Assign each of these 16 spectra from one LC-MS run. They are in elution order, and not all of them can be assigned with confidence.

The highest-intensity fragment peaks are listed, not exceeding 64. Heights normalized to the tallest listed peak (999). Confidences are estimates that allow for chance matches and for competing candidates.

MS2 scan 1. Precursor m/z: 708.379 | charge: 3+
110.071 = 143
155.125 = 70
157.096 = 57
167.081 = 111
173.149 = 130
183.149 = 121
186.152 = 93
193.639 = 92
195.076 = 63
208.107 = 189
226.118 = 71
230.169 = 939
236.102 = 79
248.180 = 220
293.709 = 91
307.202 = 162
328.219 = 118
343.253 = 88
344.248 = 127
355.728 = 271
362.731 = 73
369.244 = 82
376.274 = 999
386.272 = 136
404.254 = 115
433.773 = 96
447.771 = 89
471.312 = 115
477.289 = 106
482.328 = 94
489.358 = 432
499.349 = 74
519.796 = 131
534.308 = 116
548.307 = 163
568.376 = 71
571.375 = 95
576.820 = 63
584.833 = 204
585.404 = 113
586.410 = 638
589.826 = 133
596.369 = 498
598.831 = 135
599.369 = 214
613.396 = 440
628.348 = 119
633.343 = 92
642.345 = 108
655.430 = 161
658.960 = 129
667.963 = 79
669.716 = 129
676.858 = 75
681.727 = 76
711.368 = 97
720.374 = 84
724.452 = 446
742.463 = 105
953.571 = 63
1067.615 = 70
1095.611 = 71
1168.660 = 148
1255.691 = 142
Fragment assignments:
- 376.27: y1 +K(tmt)
- 489.36: y2 +I
- 586.41: y3 +P
- 293.71: y3^2+
- 386.27: b1 +(tmt)-R
- 193.64: b1^2+
- 499.35: b2 +I
- 613.40: b3 +N
- 307.20: b3^2+
- 355.73: b4^2+ +P
- 404.25: b5^2+ +P
- 447.77: b6^2+ +S
- 519.80: b8^2+ +SG
- 1095.61: b9 +G
- 548.31: b9^2+
- 598.83: b10^2+ +T
- 642.35: b11^2+ +S
- 655.43: y4-H3PO4
- 328.22: y4-H3PO4^2+
- 742.46: y5-H3PO4
- 482.33: b2-NH3
- 596.37: b3-NH3
- 589.83: b10-H2O^2+
- 633.34: b11-H2O^2+
- 676.86: b12-H2O^2+
- 720.37: b13-H3PO4^2+
- 585.40: a3
- 1067.62: a9
- 230.17: tag ion
Peptide: (tmt)-RINPPSSGGTSSS(ph)PIK(tmt) (85%); (tmt)-RINPPSSGGTSS(ph)SPIK(tmt) (10%)
Species: Homo sapiens; Order not fixed by the main ion series: S7-G8, S12-S13

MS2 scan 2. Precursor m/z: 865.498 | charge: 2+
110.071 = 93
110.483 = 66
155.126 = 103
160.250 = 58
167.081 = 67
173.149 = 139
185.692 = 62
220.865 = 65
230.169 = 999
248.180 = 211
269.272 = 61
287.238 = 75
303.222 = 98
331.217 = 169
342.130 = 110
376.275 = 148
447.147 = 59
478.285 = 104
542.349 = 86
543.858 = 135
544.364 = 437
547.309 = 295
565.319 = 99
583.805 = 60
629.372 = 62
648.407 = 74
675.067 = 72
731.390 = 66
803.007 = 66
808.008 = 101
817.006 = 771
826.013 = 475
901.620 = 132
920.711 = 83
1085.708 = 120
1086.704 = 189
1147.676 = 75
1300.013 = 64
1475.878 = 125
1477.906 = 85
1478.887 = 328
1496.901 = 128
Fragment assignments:
- 376.28: y1 +K(tmt)
- 544.36: y3 +PA
- 901.62: y4 +K(tmt)
- 1085.71: y6 +PS
- 331.22: b1 +(tmt)-T
- 478.29: b2 +F
- 547.31: b3-H3PO4
- 731.39: b5-H3PO4
- 303.22: a1
- 542.35: PSK(tmt) internal
- 230.17: tag ion
Peptide: (tmt)-TFS(ph)PSK(tmt)PAK(tmt) (85%); (tmt)-TFSPS(ph)K(tmt)PAK(tmt) (10%)
Species: Homo sapiens; Order not fixed by the main ion series: P4-S5, P7-A8

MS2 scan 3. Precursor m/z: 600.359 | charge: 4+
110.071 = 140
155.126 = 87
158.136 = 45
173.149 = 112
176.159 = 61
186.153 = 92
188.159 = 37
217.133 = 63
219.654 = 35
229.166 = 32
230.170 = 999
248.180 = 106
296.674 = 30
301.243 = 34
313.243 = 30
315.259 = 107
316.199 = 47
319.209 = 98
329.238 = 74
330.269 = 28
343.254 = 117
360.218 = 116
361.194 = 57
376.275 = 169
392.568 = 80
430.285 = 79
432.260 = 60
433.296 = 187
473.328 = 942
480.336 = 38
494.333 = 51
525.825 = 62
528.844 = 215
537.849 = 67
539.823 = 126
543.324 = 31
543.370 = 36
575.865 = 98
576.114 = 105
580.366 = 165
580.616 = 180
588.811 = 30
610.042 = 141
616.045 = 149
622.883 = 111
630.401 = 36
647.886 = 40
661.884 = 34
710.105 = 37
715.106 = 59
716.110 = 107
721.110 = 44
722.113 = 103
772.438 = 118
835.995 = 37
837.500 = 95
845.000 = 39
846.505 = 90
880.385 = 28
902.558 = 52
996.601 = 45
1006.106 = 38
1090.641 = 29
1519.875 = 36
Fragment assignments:
- 376.28: y1 +K(tmt)
- 473.33: y2 +P
- 622.88: y7^2+
- 343.25: b1 +(tmt)-I
- 430.29: b2 +S
- 543.37: b3 +L
- 630.40: b4 +S
- 494.33: b5^2+ +K(tmt)
- 528.84: b6-H3PO4^2+
- 846.51: b9-H2O^2+
- 315.26: a1
- 575.87: prec-H3PO4^4+
- 772.44: PTK(tmt)TD internal
- 230.17: tag ion
- 576.11: prec-H3PO4^4+ isotope
Peptide: (tmt)-ISLSK(tmt)S(ph)PTK(tmt)TDPK(tmt) (95%)
Species: Homo sapiens; Order not fixed by the main ion series: P7-D11

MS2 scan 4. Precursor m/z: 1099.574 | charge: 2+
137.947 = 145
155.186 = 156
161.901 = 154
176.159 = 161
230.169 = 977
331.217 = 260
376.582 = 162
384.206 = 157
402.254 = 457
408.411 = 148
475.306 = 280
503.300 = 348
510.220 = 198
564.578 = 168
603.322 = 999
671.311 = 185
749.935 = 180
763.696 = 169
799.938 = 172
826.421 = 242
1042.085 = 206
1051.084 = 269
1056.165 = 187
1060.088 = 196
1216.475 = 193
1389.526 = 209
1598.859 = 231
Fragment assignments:
- 603.32: y5
- 331.22: b1 +(tmt)-T
- 402.25: b2 +A
- 503.30: b3 +T
- 826.42: y8-H3PO4
- 475.31: a3
- 230.17: tag ion
Peptide: (tmt)-TATPPGYK(tmt)PGS(ph)PPSFR (90%)
Species: Homo sapiens; Order not fixed by the main ion series: P4-S11, P12-R16

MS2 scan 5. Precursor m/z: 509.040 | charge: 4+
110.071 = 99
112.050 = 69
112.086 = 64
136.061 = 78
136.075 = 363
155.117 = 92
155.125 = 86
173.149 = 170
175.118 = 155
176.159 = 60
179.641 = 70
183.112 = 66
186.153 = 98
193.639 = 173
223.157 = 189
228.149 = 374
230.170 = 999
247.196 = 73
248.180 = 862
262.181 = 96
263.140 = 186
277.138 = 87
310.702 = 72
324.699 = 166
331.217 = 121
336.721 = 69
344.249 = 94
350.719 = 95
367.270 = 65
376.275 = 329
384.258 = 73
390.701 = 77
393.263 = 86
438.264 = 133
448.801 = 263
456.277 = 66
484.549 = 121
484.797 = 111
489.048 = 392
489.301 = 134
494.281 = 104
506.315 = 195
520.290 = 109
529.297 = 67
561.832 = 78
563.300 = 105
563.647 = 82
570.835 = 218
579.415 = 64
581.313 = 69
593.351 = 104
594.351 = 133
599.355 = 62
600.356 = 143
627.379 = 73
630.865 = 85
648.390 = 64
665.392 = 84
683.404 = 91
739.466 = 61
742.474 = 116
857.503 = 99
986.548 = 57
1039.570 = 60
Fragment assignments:
- 376.28: y1 +K(tmt)
- 367.27: y2^2+ +K(tmt)
- 448.80: y3^2+ +Y
- 506.32: y4^2+ +D
- 570.84: y5^2+ +E
- 627.38: y6^2+ +L
- 193.64: b1^2+ +(tmt)-R
- 277.14: b2^2+ +S(ph)
- 390.70: b4^2+ +LN
- 561.83: y5-H2O^2+
- 228.15: b2-H3PO4^2+
- 1039.57: b7-H3PO4
- 520.29: b7-H3PO4^2+
- 484.55: prec-H3PO4^4+
- 112.09: imm. R-NH3
- 136.08: imm. Y
- 230.17: tag ion
- 484.80: prec-H3PO4^4+ isotope
Peptide: (tmt)-RS(ph)LNLEDYK(tmt)K(tmt) (99%)
Species: Homo sapiens; Order not fixed by the main ion series: L3-N4

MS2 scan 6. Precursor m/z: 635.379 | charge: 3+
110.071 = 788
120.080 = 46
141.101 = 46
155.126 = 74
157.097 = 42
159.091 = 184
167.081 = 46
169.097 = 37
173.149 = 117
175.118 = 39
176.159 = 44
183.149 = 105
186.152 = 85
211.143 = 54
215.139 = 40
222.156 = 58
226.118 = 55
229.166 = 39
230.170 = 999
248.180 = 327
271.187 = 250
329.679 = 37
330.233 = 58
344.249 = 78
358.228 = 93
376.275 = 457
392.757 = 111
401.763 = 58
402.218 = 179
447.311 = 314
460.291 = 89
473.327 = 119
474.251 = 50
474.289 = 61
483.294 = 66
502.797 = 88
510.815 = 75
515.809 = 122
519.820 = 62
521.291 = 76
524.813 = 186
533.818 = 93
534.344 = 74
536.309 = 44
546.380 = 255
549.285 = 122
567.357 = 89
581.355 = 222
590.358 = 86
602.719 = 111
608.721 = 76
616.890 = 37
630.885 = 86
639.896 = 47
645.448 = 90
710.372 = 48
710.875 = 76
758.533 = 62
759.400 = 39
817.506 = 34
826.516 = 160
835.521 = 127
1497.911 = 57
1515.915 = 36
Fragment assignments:
- 376.28: y1 +K(tmt)
- 447.31: y2 +A
- 546.38: y3 +V
- 645.45: y4 +V
- 758.53: y5 +L
- 358.23: b1 +(tmt)-Q
- 392.76: b3-H3PO4^2+
- 474.29: b4-H3PO4^2+
- 524.81: b5-H3PO4^2+
- 581.36: b6-H3PO4^2+
- 630.89: b7-H3PO4^2+
- 330.23: a1
- 602.72: prec-H3PO4^3+
- 230.17: tag ion
Peptide: (tmt)-QK(tmt)S(ph)YTLVVAK(tmt) (65%); (tmt)-QK(tmt)SYT(ph)LVVAK(tmt) (35%)
Species: Homo sapiens

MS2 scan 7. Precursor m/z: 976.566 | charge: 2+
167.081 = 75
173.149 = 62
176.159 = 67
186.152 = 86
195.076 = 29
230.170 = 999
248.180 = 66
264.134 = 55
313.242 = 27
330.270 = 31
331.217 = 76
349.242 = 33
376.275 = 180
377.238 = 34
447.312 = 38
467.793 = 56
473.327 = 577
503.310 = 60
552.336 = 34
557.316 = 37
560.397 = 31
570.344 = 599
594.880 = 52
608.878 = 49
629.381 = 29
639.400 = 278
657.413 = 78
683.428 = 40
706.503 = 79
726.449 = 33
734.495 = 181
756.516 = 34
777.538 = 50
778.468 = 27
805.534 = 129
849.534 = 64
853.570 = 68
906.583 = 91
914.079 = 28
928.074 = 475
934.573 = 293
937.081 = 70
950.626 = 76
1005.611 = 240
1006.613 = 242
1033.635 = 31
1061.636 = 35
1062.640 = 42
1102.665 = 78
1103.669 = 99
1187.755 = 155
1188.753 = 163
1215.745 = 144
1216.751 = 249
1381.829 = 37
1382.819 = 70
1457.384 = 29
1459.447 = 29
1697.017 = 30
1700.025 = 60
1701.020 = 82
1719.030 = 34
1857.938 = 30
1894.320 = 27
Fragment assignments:
- 376.28: y1 +K(tmt)
- 473.33: y2 +P
- 377.24: b1 +(tmt)-F
- 734.50: b2 +K(tmt)
- 805.53: b3 +A
- 934.57: b4 +E
- 1005.61: b5 +A
- 503.31: b5^2+
- 1102.67: b6 +P
- 1215.75: b7 +L
- 639.40: y4-H3PO4
- 849.53: y6-H3PO4
- 1381.83: b9-H3PO4
- 349.24: a1
- 706.50: a2
- 777.54: a3
- 906.58: a4
- 1187.76: a7
- 629.38: K(tmt)AEA internal
- 230.17: tag ion
- 1006.61: b5 isotope
- 1103.67: b6 isotope
- 1188.75: a7 isotope
Peptide: (tmt)-FK(tmt)AEAPLPS(ph)PK(tmt) (99%)
Species: Homo sapiens; Order not fixed by the main ion series: P8-S9

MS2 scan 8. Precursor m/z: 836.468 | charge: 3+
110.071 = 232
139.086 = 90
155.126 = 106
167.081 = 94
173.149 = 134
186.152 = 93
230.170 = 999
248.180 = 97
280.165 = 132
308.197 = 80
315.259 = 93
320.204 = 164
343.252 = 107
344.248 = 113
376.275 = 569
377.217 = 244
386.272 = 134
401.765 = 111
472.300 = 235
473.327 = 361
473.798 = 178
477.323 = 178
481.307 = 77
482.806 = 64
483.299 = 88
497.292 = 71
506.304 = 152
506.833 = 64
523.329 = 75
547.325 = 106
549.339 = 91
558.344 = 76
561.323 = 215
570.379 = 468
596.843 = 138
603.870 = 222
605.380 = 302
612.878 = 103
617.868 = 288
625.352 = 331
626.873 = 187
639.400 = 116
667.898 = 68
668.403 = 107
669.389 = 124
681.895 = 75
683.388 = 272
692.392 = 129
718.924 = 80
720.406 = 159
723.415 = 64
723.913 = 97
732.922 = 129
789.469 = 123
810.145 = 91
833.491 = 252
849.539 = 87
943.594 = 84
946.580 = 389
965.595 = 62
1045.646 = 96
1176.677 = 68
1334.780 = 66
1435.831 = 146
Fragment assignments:
- 376.28: y1 +K(tmt)
- 473.33: y2 +P
- 570.38: y3 +P
- 386.27: b1 +(tmt)-R
- 523.33: b2 +H
- 497.29: b6^2+
- 561.32: b7^2+ +Q
- 596.84: b8^2+ +A
- 625.35: b9^2+ +G
- 681.90: b10^2+ +L
- 639.40: y4-H3PO4
- 320.20: y4-H3PO4^2+
- 849.54: y6-H3PO4
- 473.80: y7-H3PO4^2+
- 506.30: b2-NH3
- 723.42: b11-H2O^2+
- 308.20: PPL internal
- 110.07: imm. H
- 230.17: tag ion
- 723.91: b11-H2O^2+ isotope
Peptide: (tmt)-RHPPLYQAGLTPPLS(ph)PPK(tmt) (90%); (tmt)-RHPPLYQAGLT(ph)PPLSPPK(tmt) (10%)
Species: Homo sapiens; Order not fixed by the main ion series: P3-Y6, T11-S15

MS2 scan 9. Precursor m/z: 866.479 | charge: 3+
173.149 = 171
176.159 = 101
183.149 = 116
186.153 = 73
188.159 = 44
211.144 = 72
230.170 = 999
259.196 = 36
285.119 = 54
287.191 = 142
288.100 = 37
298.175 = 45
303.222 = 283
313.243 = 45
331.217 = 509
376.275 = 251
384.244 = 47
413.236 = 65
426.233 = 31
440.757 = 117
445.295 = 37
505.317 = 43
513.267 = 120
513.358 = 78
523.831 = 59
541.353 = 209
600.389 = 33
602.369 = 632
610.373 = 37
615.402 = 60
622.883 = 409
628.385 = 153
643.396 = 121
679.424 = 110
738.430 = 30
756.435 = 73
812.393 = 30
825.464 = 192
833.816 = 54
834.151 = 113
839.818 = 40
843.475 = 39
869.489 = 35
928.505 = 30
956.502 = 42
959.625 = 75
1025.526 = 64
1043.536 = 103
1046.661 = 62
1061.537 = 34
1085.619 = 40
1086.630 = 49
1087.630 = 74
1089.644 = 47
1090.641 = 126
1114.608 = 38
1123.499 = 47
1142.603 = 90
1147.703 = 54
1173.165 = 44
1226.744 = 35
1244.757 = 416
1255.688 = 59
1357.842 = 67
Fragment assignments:
- 376.28: y1 +K(tmt)
- 505.32: y2 +E
- 602.37: y3 +P
- 959.63: y4 +K(tmt)
- 1046.66: y5 +S
- 523.83: y5^2+
- 1147.70: y6 +T
- 1244.76: y7 +P
- 622.88: y7^2+
- 1357.84: y8 +L
- 679.42: y8^2+
- 331.22: b1 +(tmt)-T
- 541.35: b3 +PL
- 628.39: b4 +S
- 1226.74: y7-H2O
- 610.37: b4-H2O
- 738.43: b5-H2O
- 825.46: b6-H3PO4
- 956.50: b7-H3PO4
- 1043.54: b8-H3PO4
- 1123.50: b8-H2O
- 1142.60: b9-H3PO4
- 1255.69: b10-H3PO4
- 303.22: a1
- 513.36: a3
- 600.39: a4
- 833.82: prec-H3PO4^3+
- 183.15: PL-CO internal
- 211.14: PL internal
- 298.18: PLS internal
- 426.23: PLSQ internal
- 445.30: SK(tmt) internal
- 643.40: PTSK(tmt) internal
- 869.49: PTSK(tmt)PE internal
- 230.17: tag ion
- 834.15: prec-H3PO4^3+ isotope
Peptide: (tmt)-TPLSQS(ph)MSVLPTSK(tmt)PEK(tmt) (90%); (tmt)-TPLSQSMS(ph)VLPTSK(tmt)PEK(tmt) (10%)
Species: Homo sapiens; Order not fixed by the main ion series: P2-L3, Q5-V9

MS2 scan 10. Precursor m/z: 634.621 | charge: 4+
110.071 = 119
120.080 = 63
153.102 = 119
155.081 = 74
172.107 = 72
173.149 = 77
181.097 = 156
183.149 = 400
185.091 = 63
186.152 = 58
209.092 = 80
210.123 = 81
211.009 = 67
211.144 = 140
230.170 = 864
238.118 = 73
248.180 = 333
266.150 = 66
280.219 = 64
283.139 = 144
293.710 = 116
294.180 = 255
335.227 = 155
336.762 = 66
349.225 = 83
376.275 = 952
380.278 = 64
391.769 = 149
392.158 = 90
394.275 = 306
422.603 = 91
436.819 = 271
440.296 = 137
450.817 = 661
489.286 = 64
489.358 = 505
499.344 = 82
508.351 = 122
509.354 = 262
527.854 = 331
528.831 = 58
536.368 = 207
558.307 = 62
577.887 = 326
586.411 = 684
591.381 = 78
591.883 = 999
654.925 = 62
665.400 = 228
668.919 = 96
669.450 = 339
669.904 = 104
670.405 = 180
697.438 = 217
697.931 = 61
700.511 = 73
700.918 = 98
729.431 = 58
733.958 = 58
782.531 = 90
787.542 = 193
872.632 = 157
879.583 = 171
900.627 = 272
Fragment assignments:
- 376.28: y1 +K(tmt)
- 489.36: y2 +L
- 586.41: y3 +P
- 293.71: y3^2+
- 489.29: y6^2+ +PIT(ph)
- 700.51: b2 +(tmt)-K(tmt)I
- 787.54: b3 +S
- 394.28: b3^2+
- 900.63: b4 +L
- 450.82: b4^2+
- 499.34: b5^2+ +P
- 527.85: b6^2+ +G
- 591.88: b7^2+ +Q
- 665.40: b8^2+ +M(ox)
- 700.92: b9^2+ +A
- 729.43: b10^2+ +G
- 669.45: y4-H3PO4
- 335.23: y4-H3PO4^2+
- 782.53: y5-H3PO4
- 391.77: y5-H3PO4^2+
- 879.58: y6-H3PO4
- 440.30: y6-H3PO4^2+
- 872.63: a4
- 155.08: PG internal
- 183.15: LP-CO internal
- 211.14: LP internal
- 283.14: PGQ internal
- 392.16: PIT(ph) internal
- 230.17: tag ion
Peptide: (tmt)-K(tmt)ISLPGQM(ox)AGTPIT(ph)PLK(tmt) (99%)
Species: Homo sapiens; Order not fixed by the main ion series: K1-I2, P12-T14

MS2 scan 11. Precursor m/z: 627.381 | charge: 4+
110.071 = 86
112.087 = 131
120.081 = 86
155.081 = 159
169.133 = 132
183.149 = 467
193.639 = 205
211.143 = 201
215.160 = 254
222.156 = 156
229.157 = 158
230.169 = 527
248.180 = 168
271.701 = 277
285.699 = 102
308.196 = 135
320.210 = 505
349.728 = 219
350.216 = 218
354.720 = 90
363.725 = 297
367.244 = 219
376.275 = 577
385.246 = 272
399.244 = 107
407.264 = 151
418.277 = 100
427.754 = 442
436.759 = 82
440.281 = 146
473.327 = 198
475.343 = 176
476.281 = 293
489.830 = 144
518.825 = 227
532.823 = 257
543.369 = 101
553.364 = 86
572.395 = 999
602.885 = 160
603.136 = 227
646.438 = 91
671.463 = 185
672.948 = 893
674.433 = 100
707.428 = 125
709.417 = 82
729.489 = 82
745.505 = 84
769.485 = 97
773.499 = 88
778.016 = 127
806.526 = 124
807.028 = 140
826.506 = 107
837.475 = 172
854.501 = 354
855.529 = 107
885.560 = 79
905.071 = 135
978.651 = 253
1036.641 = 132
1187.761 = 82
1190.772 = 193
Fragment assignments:
- 376.28: y1 +K(tmt)
- 475.34: y2 +V
- 572.40: y3 +P
- 671.46: y4 +V
- 978.65: y7 +PPI
- 489.83: y7^2+
- 672.95: y10^2+ +PIR
- 729.49: y11^2+ +I
- 778.02: y12^2+ +P
- 806.53: y13^2+ +G
- 885.56: y15^2+ +SA
- 193.64: b1^2+ +(tmt)-R
- 229.16: b2^2+ +A
- 285.70: b3^2+ +L
- 440.28: b2-NH3
- 553.36: b3-NH3
- 320.21: b4-H3PO4^2+
- 363.73: b5-H3PO4^2+
- 399.24: b6-H3PO4^2+
- 854.50: b7-H3PO4
- 427.75: b7-H3PO4^2+
- 476.28: b8-H3PO4^2+
- 532.82: b9-H3PO4^2+
- 602.89: prec-H3PO4^4+
- 155.08: GP internal
- 183.15: PI-CO internal
- 211.14: PI internal
- 308.20: PIP internal
- 367.24: PIR internal
- 407.26: PPIV internal
- 674.43: PIPIRP internal
- 112.09: imm. R-NH3
- 230.17: tag ion
- 603.14: prec-H3PO4^4+ isotope
- 807.03: y13^2+ isotope
Peptide: (tmt)-RALS(ph)SAGPIPIRPPIVPVK(tmt) (98%)
Species: Homo sapiens; Order not fixed by the main ion series: S5-A6, P10-R12, P13-I15

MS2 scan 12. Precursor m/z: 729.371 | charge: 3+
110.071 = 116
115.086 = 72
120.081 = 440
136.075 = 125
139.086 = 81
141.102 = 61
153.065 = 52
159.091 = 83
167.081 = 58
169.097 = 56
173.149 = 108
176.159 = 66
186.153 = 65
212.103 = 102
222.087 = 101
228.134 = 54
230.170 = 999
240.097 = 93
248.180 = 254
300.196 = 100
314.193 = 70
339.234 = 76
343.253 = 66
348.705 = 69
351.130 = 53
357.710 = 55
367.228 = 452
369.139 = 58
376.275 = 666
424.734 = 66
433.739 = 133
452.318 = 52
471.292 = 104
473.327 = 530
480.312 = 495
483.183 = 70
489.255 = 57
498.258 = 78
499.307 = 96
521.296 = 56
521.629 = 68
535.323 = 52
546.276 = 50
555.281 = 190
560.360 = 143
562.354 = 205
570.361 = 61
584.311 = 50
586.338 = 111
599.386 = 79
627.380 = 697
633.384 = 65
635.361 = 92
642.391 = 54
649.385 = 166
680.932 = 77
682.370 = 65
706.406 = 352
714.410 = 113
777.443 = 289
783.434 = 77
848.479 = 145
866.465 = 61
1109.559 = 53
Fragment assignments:
- 376.28: y1 +K(tmt)
- 562.35: y2 +W
- 649.39: y3 +S
- 706.41: y4 +G
- 777.44: y5 +A
- 848.48: y6 +A
- 367.23: b1 +(tmt)-H
- 480.31: b2 +L
- 627.38: b3 +F
- 314.19: b3^2+
- 714.41: b4 +S
- 357.71: b4^2+
- 348.71: b4-H2O^2+
- 783.43: b5-H3PO4
- 339.23: a1
- 452.32: a2
- 599.39: a3
- 228.13: NL internal
- 110.07: imm. H
- 120.08: imm. F
- 159.09: imm. W
- 230.17: tag ion
Peptide: (tmt)-HLFSS(ph)TENLAAGSWK(tmt) (65%); (tmt)-HLFSST(ph)ENLAAGSWK(tmt) (30%)
Species: Homo sapiens

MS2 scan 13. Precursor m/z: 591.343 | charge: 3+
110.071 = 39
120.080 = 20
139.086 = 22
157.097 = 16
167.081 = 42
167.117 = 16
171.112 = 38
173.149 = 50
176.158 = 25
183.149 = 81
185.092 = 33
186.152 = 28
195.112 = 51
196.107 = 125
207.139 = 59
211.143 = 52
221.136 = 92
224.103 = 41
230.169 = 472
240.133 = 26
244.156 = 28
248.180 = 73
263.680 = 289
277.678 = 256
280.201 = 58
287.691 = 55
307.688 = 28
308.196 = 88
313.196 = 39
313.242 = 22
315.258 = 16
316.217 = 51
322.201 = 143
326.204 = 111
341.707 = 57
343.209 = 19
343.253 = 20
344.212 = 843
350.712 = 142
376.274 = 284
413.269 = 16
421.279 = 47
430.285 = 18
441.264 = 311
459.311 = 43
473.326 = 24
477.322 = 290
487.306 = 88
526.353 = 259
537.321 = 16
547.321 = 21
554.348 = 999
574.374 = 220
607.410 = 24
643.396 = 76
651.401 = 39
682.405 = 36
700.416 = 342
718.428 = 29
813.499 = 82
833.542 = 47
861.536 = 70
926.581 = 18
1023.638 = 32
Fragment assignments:
- 376.27: y1 +K(tmt)
- 477.32: y2 +T
- 574.37: y3 +P
- 287.69: y3^2+
- 344.21: b1 +(tmt)-N
- 441.26: b2 +P
- 554.35: b3 +L
- 651.40: b4 +P
- 861.54: b6 +PI
- 459.31: y2-H2O
- 643.40: y4-H3PO4
- 322.20: y4-H3PO4^2+
- 700.42: y5-H3PO4
- 350.71: y5-H3PO4^2+
- 813.50: y6-H3PO4
- 926.58: y7-H3PO4
- 1023.64: y8-H3PO4
- 537.32: b3-NH3
- 316.22: a1
- 413.27: a2
- 526.35: a3
- 833.54: a6
- 167.12: PP-CO internal
- 171.11: LG internal
- 183.15: PL-CO internal
- 195.11: PP internal
- 211.14: PL internal
- 308.20: PLP internal
- 421.28: LPPI internal
- 230.17: tag ion
Peptide: (tmt)-NPLPPILGS(ph)PTK(tmt) (99%)
Species: Homo sapiens; Order not fixed by the main ion series: P5-I6, L7-S9

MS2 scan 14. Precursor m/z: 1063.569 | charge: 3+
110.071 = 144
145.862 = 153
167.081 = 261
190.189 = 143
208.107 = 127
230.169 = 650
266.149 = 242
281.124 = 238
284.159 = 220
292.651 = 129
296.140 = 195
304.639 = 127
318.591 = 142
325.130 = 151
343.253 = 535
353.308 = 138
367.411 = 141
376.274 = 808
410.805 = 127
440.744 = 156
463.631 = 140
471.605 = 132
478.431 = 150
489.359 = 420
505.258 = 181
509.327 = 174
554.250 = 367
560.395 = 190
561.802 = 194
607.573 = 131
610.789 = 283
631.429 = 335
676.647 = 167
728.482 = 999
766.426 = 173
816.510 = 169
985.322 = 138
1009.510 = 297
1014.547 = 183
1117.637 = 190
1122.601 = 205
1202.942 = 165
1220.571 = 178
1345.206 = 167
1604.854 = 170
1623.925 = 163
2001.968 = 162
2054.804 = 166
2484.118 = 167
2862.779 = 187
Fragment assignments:
- 376.27: y1 +K(tmt)
- 489.36: y2 +L
- 560.40: y3 +A
- 631.43: y4 +A
- 728.48: y5 +P
- 1117.64: y9
- 343.25: b1 +(tmt)-L
- 1220.57: b8
- 509.33: b3-H3PO4
- 766.43: b5-H3PO4
- 1009.51: b7-H3PO4
- 1122.60: b8-H3PO4
- 266.15: PSV-H2O internal
- 284.16: PSV internal
- 230.17: tag ion
Peptide: (tmt)-LPS(ph)QENELLENPSVVLSTNSPAALK(tmt) (90%)
Species: Homo sapiens; Order not fixed by the main ion series: P2-L8, L9-L16, S17-S20

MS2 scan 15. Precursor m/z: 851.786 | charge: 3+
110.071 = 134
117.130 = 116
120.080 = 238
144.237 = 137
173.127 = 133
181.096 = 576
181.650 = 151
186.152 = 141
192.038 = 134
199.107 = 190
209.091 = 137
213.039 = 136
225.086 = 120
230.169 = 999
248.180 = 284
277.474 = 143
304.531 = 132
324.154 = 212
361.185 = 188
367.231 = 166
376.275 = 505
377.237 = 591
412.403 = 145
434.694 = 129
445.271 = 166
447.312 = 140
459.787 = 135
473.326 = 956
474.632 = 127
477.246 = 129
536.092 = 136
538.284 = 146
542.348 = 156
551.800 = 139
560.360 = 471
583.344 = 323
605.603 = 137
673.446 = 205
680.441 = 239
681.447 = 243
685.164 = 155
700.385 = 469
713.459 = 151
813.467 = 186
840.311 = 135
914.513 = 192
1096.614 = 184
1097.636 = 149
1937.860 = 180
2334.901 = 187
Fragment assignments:
- 376.28: y1 +K(tmt)
- 473.33: y2 +P
- 560.36: y3 +S
- 673.45: y4 +L
- 377.24: b1 +(tmt)-F
- 700.39: b4 +PPE
- 813.47: b5 +I
- 914.51: b6 +T
- 542.35: y3-H2O
- 1096.61: b8-H3PO4
- 324.15: PPE internal
- 538.28: PPEIT internal
- 120.08: imm. F
- 230.17: tag ion
Peptide: (tmt)-FPPEITVT(ph)PPT(ph)PTLLSPK(tmt) (65%); (tmt)-FPPEITVT(ph)PPTPT(ph)LLSPK(tmt) (25%)
Species: Homo sapiens

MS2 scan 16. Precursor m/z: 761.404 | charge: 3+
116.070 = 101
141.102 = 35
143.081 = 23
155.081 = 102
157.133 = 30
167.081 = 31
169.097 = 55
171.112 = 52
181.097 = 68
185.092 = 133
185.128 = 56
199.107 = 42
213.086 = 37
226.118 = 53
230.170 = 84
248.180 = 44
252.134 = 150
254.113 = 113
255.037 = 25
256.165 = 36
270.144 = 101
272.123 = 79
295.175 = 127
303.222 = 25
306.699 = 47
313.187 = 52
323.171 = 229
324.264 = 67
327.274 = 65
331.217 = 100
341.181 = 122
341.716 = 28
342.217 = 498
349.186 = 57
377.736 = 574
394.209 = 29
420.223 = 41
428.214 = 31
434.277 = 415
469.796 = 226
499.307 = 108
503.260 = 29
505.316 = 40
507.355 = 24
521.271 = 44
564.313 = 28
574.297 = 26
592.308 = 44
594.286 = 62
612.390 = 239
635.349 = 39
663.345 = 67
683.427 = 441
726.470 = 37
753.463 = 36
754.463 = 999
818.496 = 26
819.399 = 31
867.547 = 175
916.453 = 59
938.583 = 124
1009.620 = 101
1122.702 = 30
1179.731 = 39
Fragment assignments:
- 116.07: y1 +P
- 331.22: b1 +(tmt)-T
- 499.31: b3 +PA
- 612.39: b4 +L
- 683.43: b5 +A
- 754.46: b6 +A
- 867.55: b7 +L
- 938.58: b8 +A
- 1009.62: b9 +A
- 1122.70: b10 +L
- 1179.73: b11 +G
- 185.09: y2-H3PO4
- 272.12: y3-H3PO4
- 303.22: a1
- 726.47: a6
- 226.12: GAP internal
- 252.13: PGP internal
- 256.17: ALA internal
- 270.14: APT internal
- 313.19: AALG internal
- 323.17: APGP internal
- 341.18: APTA internal
- 420.22: PGPAP internal
- 428.21: PTAAS internal
- 521.27: PGPAPT internal
- 230.17: tag ion
Peptide: (tmt)-TPALAALAALGAPGPAPTAASS(ph)P (80%); (tmt)-TPALAALAALGAPGPAPTAAS(ph)SP (10%); (tmt)-TPALAALAALGAPGPAPT(ph)AASSP (5%)
Species: Homo sapiens

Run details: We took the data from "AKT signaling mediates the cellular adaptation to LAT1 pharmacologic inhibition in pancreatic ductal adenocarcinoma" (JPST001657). Sample source (organism): Homo sapiens. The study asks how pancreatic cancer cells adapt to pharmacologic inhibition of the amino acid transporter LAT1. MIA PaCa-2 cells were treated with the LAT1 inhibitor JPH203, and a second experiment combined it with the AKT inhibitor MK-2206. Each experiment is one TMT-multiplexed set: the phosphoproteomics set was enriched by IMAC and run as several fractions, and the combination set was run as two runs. Enzyme used for proteolysis: trypsin. Which instrument? Q Exactive.